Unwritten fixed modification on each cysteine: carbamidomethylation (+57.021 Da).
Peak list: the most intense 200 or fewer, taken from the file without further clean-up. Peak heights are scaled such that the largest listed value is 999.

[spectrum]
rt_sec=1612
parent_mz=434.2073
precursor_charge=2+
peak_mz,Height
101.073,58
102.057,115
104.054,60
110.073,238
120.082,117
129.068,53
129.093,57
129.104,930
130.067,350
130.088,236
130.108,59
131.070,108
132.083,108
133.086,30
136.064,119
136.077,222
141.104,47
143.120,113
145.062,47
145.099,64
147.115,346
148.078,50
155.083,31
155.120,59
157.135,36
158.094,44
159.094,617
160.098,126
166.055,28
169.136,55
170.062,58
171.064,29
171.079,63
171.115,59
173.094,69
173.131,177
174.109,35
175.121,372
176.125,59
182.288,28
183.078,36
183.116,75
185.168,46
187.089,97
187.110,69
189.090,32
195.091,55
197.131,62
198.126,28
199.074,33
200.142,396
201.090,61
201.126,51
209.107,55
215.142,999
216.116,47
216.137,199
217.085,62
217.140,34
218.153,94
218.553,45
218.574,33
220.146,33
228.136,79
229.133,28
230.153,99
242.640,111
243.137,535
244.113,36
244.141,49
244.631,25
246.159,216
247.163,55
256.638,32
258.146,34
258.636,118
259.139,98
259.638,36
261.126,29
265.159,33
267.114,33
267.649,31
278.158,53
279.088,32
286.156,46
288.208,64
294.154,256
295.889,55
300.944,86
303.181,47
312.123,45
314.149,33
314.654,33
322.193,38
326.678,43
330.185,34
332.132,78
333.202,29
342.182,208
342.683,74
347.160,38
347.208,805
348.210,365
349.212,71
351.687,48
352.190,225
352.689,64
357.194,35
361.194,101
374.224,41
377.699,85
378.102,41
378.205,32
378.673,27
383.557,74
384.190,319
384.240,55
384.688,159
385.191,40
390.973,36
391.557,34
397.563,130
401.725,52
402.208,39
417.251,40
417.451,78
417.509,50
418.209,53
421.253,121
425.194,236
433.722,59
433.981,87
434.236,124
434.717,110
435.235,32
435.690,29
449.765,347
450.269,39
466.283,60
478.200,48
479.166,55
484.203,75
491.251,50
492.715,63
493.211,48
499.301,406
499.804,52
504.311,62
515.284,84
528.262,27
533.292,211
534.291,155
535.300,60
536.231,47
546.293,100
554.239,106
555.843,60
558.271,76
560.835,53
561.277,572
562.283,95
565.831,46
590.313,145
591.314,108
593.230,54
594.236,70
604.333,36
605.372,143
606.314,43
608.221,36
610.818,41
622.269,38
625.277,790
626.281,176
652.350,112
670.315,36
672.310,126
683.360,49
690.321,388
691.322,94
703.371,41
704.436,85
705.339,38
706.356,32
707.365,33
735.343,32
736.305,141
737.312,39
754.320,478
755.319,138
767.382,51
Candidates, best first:
* IEAEMM(+15.99)K: 75%
* IEAEM(+15.99)MK: 25%
Too few site-determining ions to place the modification firmly.
Measured neutral mass: 866.400 Da
Fragment matches, assuming the first:
immonium E	102.057
immonium M	104.054
y1-H2O	129.104
y1-NH3	130.088
y1-H2O isotope	130.108
y1	147.115
a2	215.142
y2-CH4SO	230.153
b2	243.137
b2 isotope	244.141
y2	294.154
internal AEM	332.132
y3-CH4SO	361.194
precursor-CH4SO++	402.208
y3	425.194
internal AEMM(+15.99)	479.166
y4-H2O	536.231
y4	554.239
y5-CH4SO	561.277
y5-CH4SO isotope	562.283
y5	625.277
y5 isotope	626.281
y6-CH4SO	690.321
y6-CH4SO isotope	691.322
y6-H2O	736.305
y6-H2O isotope	737.312
y6	754.320
y6 isotope	755.319

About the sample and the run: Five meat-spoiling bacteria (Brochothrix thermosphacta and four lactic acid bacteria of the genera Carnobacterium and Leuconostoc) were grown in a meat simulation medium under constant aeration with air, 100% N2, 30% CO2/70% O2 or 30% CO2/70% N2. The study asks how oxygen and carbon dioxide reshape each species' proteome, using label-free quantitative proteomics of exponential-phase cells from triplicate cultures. Sample conditions: material: bacterial cells; medium: meat simulation medium; time: exponential growth phase. The protein sample was treated with trypsin for digestion. Fragmentation was carried out by HCD, with Q Exactive HF-X as the instrument.